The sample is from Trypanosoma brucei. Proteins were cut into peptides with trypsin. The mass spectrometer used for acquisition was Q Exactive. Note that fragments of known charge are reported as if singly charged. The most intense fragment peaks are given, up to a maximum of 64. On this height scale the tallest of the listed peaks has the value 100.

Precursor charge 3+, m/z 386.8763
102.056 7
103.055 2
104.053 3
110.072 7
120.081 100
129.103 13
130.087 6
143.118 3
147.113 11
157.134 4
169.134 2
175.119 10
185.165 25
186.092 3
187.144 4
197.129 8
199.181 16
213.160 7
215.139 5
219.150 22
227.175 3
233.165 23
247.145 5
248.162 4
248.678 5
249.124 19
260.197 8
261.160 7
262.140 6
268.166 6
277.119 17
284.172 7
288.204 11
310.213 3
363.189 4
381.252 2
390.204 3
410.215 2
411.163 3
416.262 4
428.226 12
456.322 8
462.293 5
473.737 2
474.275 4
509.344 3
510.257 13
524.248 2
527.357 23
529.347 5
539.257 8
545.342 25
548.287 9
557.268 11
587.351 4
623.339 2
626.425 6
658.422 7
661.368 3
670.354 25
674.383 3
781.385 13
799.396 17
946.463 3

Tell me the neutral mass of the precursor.
1157.607 Da; that is (m/z − 1.00728) times 3.

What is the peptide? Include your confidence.
- VLFELEGSHK	0.99

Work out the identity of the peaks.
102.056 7 imm. E
103.055 2 n/a
104.053 3 n/a
110.072 7 imm. H
120.081 100 imm. F
129.103 13 y1-H2O
130.087 6 y1-NH3
143.118 3 n/a
147.113 11 y1
157.134 4 n/a
169.134 2 n/a
175.119 10 n/a
185.165 25 a2
186.092 3 n/a
187.144 4 n/a
197.129 8 n/a
199.181 16 n/a
213.160 7 b2
215.139 5 n/a
219.150 22 n/a
227.175 3 n/a
233.165 23 internal LF-CO
247.145 5 n/a
248.162 4 n/a
248.678 5 n/a
249.124 19 internal FE-CO
260.197 8 n/a
261.160 7 internal LF
262.140 6 n/a
268.166 6 n/a
277.119 17 internal FE
284.172 7 y2
288.204 11 n/a
310.213 3 n/a
363.189 4 n/a
381.252 2 n/a
390.204 3 internal LFE
410.215 2 y4-H2O
411.163 3 internal EGSH
416.262 4 n/a
428.226 12 y4
456.322 8 n/a
462.293 5 n/a
473.737 2 y8^2
474.275 4 n/a
509.344 3 n/a
510.257 13 n/a
524.248 2 n/a
527.357 23 n/a
529.347 5 n/a
539.257 8 y5-H2O
545.342 25 n/a
548.287 9 n/a
557.268 11 y5
587.351 4 n/a
623.339 2 n/a
626.425 6 n/a
658.422 7 n/a
661.368 3 n/a
670.354 25 y6
674.383 3 n/a
781.385 13 y7-H2O
799.396 17 y7
946.463 3 y8

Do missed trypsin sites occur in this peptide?
No.

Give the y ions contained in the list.
y1, y2, y4, y5, y6, y7 and y8.